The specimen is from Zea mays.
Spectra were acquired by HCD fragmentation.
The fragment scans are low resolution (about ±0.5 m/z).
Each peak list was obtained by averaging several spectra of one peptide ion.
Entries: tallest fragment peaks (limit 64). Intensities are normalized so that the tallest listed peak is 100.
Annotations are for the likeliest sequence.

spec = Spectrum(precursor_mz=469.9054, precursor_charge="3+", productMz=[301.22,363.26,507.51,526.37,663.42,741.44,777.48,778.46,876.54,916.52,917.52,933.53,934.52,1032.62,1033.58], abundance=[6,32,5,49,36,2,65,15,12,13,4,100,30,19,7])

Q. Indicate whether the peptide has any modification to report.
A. No reportable modification.

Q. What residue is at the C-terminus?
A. Arginine, R.

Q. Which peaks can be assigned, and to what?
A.
363.26,y3+
526.37,y4+
663.42,y5+
777.48,y6+
778.46,y6+ isotope
876.54,y7+
916.52,y8-NH3+
917.52,y8-NH3+ isotope
933.53,y8+
934.52,y8+ isotope
1032.62,y9+
1033.58,y9+ isotope

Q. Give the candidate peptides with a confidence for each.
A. IDFVGVNHYTSR (very strong, 99%)

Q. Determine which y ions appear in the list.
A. y3, y4, y5, y6, y7, y8 and y9.

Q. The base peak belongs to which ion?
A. At m/z 933.53 the ion is y8+, which denotes the last 8 residues (GVNHYTSR), charge 1+.

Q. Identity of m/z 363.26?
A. The ion at m/z 363.26 is y3+, corresponding to the last 3 residues (TSR), charge 1+.